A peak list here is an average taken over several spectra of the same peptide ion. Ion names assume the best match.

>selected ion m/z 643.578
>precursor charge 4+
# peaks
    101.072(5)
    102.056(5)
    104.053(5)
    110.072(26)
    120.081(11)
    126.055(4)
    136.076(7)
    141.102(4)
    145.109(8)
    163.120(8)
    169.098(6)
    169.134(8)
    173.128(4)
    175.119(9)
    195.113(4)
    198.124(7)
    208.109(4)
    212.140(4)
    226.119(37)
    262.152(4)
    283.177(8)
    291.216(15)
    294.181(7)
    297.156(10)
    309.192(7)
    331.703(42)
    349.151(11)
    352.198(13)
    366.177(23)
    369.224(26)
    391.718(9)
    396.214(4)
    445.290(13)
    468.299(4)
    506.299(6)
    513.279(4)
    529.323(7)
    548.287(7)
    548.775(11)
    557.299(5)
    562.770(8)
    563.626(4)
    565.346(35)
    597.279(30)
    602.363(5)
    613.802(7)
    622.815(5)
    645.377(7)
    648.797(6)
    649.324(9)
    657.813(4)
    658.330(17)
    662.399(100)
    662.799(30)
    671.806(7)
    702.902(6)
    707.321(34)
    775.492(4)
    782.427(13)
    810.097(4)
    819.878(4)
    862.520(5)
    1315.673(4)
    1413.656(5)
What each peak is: 662.399 = y6, 331.703 = y6(2+), 226.119 = internal PQ, 565.346 = y5, 707.321 = b11(2+), 597.279 = b9-H2O(2+), 662.799 = b10-H2O(2+), 369.224 = y3, 658.330 = b11-H3PO4(2+), 352.198 = y3-NH3, 782.427 = b6-H3PO4, 120.081 = Imm-F, 297.156 = internal APQ, 175.119 = y1, 391.718 = b6-H3PO4(2+), 283.177 = y5(2+), 145.109 = intact tag, 562.770 = b8(2+), 529.323 = b3, 645.377 = y6-NH3, 198.124 = internal PQ-CO, 294.181 = internal PPV, 671.806 = b10(2+), 169.098 = internal AP, 862.520 = y8, 557.299 = b9-H3PO4(2+), 622.815 = b10-H3PO4(2+), 104.053 = Imm-M, 101.072 = Imm-Q, 102.056 = Imm-E, 141.102 = internal AP-CO, 1315.673 = b11-H3PO4, 195.113 = internal PP, 819.878 = b13(2+), 775.492 = y7, 468.299 = y4
Ranked matches:
- (+144.10)-VERPSS(+79.97)PFSMAPQASLPPVPPR (likely, 75%)
- (+144.10)-VERPS(+79.97)SPFSMAPQASLPPVPPR (long shot, 20%)
The site of the modification is ambiguous.
Protein match: E3 ubiquitin-protein ligase CBL (Cbl, P22682) | Residues: 476-497 | Taxon: Mus musculus

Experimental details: The sample comes from Mus musculus. Fragmentation by HCD.